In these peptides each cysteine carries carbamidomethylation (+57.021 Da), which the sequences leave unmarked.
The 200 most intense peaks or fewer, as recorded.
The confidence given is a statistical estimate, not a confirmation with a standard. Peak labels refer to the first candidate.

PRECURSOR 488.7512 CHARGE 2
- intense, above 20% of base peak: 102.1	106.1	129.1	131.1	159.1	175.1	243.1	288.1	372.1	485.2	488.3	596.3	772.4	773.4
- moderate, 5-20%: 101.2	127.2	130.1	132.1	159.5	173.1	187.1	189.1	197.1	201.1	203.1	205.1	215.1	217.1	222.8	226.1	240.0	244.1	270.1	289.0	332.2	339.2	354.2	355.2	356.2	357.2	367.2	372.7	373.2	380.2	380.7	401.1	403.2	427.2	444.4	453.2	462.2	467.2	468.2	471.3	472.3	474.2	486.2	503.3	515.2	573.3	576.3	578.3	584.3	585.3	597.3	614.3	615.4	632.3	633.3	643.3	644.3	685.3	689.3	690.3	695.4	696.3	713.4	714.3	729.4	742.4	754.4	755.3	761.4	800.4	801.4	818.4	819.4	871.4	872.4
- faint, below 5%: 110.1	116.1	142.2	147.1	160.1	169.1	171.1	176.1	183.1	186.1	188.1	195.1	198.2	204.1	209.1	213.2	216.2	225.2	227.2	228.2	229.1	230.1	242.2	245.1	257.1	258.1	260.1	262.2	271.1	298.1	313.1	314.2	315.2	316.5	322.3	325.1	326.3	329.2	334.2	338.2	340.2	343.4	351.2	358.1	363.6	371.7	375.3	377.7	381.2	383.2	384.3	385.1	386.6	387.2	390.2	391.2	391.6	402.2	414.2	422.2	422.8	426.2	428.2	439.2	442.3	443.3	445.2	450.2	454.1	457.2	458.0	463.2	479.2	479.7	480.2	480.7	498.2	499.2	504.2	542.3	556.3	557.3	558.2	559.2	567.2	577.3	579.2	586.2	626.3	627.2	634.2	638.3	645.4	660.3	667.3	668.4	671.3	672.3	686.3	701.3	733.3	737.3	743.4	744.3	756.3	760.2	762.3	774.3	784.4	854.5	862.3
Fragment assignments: y1 (106.1); y2 (205.1); y3 (334.2); y4 (462.2); y5 (576.3); y6 (689.3); y7 (818.4); b2 (159.1); b3 (288.1); b4 (401.1); b5 (515.2); b6 (643.3); b7 (772.4); b8 (871.4); y2-H2O (187.1); y7-H2O (800.4); b3-H2O (270.1); b4-H2O (383.2); b5-NH3 (498.2); b7-H2O (754.4); a2 (131.1); a3 (260.1); b4 isotope (402.2); y4 isotope (463.2); y5 isotope (577.3); y6 isotope (690.3); b7 isotope (773.4); y7 isotope (819.4)
Hits:
  SAELNKEVS - 99%
Modified residues: none | Molecular formula: C40H69N11O17 | Precursor mass error: +0.6 ppm | Share of listed intensity explained: 33% | Cleavages seen: 7 of 8 | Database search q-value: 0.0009 | Source protein: Keratin, type I cytoskeletal 13 (KRT13, P13646) | Protein positions: 300-308 | Neutral mass: 975.488 Da

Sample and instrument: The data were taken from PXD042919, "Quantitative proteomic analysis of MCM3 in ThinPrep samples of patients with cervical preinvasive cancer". Taxonomy: Homo sapiens. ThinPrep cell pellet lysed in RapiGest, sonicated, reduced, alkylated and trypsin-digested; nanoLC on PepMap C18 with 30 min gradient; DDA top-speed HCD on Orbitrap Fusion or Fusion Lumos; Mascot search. Experimental condition: material: cervical cytology cells (ThinPrep liquid-based sample); method: Orbitrap Fusion Lumos, DDA. The enzyme used for digestion was trypsin. Fragments were measured at unit resolution, so match them within 0.5 m/z.